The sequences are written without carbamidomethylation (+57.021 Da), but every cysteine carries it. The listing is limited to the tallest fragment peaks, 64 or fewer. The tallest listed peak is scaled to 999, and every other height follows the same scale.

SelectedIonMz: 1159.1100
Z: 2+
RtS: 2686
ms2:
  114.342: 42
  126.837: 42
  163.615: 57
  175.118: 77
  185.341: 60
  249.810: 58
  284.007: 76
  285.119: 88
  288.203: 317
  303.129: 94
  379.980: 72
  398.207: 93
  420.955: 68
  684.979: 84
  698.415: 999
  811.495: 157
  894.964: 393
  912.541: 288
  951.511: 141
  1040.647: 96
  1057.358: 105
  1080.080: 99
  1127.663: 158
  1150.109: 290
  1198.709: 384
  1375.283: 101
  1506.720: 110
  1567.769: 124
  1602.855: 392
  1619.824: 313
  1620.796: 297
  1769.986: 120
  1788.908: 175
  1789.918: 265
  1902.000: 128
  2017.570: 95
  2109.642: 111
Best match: SAGSILGESSTEASKTLPAIELR
Conf.: 99%
Modified residues: none
Chemical formula: C98H169N27O37
Calculated mass: 2316.2173 Da
Precursor error: -5.1 ppm
Intensity explained: 77%
Bond coverage: 13 of 22
Protein match: Transcription factor RelB (RELB, Q01201)
Observed mass: 2316.205 Da
Order not fixed by the main ion series: S1-A2, G3-S4, G7-E8, S9-E12, P18-E21
Ions assigned: {"175.118": "y1+", "285.119": "b4-H2O+", "288.203": "y2+", "303.129": "b4+", "398.207": "b5-H2O+", "698.415": "y6+", "811.495": "y7+", "894.964": "y17++", "912.541": "y8+", "951.511": "y18++", "1040.647": "y9+", "1080.080": "y21++", "1127.663": "y10+", "1150.109": "prec-H2O++", "1198.709": "y11+", "1506.720": "b16+", "1602.855": "y15+", "1619.824": "b17+", "1788.908": "y17+", "1789.918": "y17+ isotope", "1902.000": "y18+"}

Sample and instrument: This one is from Homo sapiens. Protease for the digest: trypsin. Fragmentation | HCD.